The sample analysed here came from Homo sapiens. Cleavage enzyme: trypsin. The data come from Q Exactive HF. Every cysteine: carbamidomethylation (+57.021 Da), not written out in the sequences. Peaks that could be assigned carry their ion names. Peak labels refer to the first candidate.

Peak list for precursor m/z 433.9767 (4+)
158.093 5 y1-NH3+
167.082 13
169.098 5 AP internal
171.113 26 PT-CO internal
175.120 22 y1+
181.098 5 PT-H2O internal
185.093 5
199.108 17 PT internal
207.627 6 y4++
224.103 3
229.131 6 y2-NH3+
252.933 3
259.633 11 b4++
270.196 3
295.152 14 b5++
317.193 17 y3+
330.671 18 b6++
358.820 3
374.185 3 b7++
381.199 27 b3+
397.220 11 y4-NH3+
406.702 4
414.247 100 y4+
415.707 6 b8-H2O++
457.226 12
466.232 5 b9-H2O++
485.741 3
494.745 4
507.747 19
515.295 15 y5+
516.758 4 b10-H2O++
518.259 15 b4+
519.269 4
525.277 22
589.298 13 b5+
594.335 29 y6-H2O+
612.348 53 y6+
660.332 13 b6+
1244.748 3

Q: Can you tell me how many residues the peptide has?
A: The peptide has 17 residues.

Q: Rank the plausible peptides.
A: RSHHAASTTTAPTPAAR (almost certain)

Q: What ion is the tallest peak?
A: The peak at m/z 414.247 is the ion y4+, which here means the last 4 residues (PAAR), charge 1+.

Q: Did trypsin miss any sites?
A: 1 found, after R1.

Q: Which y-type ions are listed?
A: y1, y3, y4, y5 and y6.